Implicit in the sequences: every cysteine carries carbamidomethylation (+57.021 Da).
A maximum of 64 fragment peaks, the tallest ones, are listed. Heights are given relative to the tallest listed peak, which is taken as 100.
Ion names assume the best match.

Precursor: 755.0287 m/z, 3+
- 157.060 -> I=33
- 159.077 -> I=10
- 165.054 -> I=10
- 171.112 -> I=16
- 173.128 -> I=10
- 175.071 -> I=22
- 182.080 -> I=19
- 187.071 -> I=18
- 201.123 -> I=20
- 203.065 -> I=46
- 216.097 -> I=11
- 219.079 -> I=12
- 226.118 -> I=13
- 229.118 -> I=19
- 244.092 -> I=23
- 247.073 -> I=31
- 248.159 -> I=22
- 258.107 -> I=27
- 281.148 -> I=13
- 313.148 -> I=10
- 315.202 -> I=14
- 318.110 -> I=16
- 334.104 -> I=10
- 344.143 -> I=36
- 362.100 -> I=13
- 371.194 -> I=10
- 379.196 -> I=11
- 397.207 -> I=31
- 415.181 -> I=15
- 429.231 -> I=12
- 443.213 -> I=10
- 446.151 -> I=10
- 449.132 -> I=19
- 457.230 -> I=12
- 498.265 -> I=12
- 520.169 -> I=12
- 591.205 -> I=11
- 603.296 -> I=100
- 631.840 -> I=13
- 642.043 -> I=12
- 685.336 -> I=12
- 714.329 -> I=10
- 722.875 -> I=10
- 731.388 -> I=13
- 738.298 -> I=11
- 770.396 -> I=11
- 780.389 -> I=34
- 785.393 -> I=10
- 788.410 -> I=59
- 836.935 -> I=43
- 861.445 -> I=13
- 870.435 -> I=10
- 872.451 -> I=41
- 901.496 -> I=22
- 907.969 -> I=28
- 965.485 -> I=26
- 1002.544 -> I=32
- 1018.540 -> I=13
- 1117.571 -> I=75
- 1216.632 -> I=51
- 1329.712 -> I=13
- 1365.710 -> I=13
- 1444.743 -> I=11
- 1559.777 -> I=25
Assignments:
y2+ +TK	248.16
y5+ +PEE	603.30
y6+ +K	731.39
y7+ +G	788.41
y8+ +L	901.50
y9+ +T	1002.54
y10+ +D	1117.57
y11+ +V	1216.63
y12+ +L	1329.71
y13+ +D	1444.74
y13++	722.88
y14+ +D	1559.78
y14++	780.39
y15++ +L	836.94
y16++ +A	872.45
y17++ +A	907.97
y18++ +D	965.49
b2+ +SD	203.07
b3+ +M	334.10
b4+ +D	449.13
b5+ +A	520.17
b6+ +A	591.21
y7-H2O+	770.40
a2+	175.07
DA-CO internal	159.08
LG internal	171.11
DA internal	187.07
LD-CO internal	201.12
DM-CO internal	219.08
LD internal	229.12
DM internal	247.07
DAA internal	258.11
MDA internal	318.11
LDD internal	344.14
DMD internal	362.10
DAAL internal	371.19
ALDD internal	415.18
LVDT internal	429.23
DDLV internal	443.21
LDDL internal	457.23
Proposed sequence: SDMDAALDDLVDTLGKPEETK
Match probability: 99%
Modified residues: none; Molecular formula: C94H155N23O39S; Calculated mass: 2262.0573 Da; Precursor neutral mass: 2262.064 Da; Order taken from the database: S1-D2, P17-E19, T20-K21

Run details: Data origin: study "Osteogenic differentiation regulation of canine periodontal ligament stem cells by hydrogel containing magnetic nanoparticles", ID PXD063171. Source organism: Canis lupus lupus. The sample: material: periodontal ligament stem cells. The peptides come from proteins digested with trypsin. MS used: Q Exactive.